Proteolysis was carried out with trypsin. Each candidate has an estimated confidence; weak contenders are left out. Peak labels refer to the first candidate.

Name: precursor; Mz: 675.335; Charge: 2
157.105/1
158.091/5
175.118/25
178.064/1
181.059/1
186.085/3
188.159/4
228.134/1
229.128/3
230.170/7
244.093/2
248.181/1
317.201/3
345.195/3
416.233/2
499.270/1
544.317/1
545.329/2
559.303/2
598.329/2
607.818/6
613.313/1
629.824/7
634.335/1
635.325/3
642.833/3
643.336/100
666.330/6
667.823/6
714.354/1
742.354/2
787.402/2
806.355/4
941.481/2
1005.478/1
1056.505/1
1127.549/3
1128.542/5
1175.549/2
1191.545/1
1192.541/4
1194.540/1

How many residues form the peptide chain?
The peptide has 10 residues.

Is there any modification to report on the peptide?
Reportable modification: yes; a TMT 6/10/11-plex tag on the N-terminus and oxidation on M3.

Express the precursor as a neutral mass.
Mass (neutral) 1348.655 Da, computed as (m/z − 1.00728) × 2.

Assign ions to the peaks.
precursor-CH4SO 2+ 643.336
y1 175.118
cleaved tag 230.170
precursor-H2O 2+ 666.330
y1-NH3 158.091
b5 806.355
a1 317.201
b1 345.195
y2-NH3 229.128
y7 787.402
b2 416.233
b5-CH4SO 742.354
y9-CH4SO 941.481
b9 1175.549
y9 1005.478
y5 544.317
b3-CH4SO 499.270
b4-CH4SO 613.313

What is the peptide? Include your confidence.
[TMT6plex]-DAM[Oxidation]NEINAAR (99%)

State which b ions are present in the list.
b1, b2, b5 and b9.

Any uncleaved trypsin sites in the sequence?
Missed sites: 0.